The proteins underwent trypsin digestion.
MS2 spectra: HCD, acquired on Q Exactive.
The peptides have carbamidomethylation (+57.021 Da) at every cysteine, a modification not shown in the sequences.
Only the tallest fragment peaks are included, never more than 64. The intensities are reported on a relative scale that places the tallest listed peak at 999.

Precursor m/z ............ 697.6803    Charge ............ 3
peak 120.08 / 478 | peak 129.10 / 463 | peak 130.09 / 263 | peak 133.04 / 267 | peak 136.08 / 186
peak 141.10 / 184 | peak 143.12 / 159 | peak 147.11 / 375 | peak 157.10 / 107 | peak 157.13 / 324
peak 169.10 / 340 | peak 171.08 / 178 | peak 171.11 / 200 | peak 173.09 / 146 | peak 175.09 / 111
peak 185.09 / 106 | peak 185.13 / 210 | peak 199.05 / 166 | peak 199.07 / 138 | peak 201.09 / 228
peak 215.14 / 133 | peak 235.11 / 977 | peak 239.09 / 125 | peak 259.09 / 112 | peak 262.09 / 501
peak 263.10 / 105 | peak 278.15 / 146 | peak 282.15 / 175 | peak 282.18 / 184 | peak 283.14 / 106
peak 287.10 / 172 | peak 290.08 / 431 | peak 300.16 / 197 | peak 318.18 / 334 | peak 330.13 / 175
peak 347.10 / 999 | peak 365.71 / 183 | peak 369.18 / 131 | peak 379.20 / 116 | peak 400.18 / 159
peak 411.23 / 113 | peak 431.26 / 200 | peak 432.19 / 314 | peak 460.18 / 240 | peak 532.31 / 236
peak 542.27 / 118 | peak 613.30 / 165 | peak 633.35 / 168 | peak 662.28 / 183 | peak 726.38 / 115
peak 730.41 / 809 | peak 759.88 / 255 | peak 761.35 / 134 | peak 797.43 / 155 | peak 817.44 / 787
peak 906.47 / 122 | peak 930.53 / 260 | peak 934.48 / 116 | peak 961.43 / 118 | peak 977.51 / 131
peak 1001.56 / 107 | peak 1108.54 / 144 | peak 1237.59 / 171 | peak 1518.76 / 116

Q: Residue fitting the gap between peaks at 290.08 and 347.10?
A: Measured gap 57.02 versus residue mass 57.02: a match to glycine (G).

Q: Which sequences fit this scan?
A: {"CEGIIPALESSHALAYTMK": "99%"}

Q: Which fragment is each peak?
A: y1-H2O = 129.10, y1-NH3 = 130.09, a1 = 133.04, immonium Y = 136.08, y1 = 147.11, a2 = 262.09, y2 = 278.15, b2 = 290.08, internal EGI = 300.16, b3 = 347.10, y3 = 379.20, internal PALE = 411.23, a4 = 432.19, b4 = 460.18, y4 = 542.27, y5 = 613.30, y6 = 726.38, y14^2 = 759.88, y7 = 797.43, y8 = 934.48, y10 = 1108.54, y11 = 1237.59, y14 = 1518.76

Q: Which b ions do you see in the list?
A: b2, b3 and b4.

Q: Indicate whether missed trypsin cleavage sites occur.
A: No missed sites.

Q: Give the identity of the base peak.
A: m/z 347.10: b3, the first 3 residues (CEG), charge 1+.

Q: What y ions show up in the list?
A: y1, y2, y3, y4, y5, y6, y7, y8, y10, y11 and y14.